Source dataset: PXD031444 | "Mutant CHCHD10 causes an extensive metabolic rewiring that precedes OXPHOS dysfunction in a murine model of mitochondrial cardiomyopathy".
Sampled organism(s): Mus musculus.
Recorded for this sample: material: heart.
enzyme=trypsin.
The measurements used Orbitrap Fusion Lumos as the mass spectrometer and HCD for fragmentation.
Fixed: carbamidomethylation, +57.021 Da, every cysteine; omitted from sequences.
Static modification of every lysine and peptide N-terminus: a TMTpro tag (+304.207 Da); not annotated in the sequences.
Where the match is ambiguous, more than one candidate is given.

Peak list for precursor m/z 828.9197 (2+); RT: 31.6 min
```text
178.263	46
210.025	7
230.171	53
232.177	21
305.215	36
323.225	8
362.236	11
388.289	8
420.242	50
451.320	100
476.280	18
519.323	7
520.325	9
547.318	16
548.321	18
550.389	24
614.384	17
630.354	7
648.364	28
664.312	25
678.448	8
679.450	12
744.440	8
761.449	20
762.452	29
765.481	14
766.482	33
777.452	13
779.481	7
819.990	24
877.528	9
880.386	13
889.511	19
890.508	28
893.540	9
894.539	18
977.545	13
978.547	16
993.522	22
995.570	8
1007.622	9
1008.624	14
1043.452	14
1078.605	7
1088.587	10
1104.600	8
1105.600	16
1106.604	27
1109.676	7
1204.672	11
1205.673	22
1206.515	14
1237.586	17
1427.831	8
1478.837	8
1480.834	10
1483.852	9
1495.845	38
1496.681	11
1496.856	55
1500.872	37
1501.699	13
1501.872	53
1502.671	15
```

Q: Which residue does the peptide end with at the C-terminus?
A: Lysine (K)

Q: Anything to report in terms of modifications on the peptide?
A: Yes, this peptide carries deamidation on N1.

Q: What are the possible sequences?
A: N[Deamidated]EDSEYYK
Posterior probability: 99%
Alternatives: none in contention

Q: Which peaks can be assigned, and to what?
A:
- 451.32: y_1
- 614.38: y_2
- 777.45: y_3
- 993.52: y_5
- 1237.59: y_7
- 420.24: b_1
- 664.31: b_3
- 880.39: b_5
- 1043.45: b_6
- 1206.52: b_7
- 305.22: tag ion

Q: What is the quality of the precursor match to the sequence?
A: The error is +4.4 ppm relative to the theoretical m/z of 828.9161.

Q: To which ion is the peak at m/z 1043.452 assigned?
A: The signal at m/z 1043.452 is annotated b_6: the first 6 residues (NEDSEY), charge 1+.

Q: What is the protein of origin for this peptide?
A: Calsequestrin-2 (Casq2, O09161), residues 173 to 180.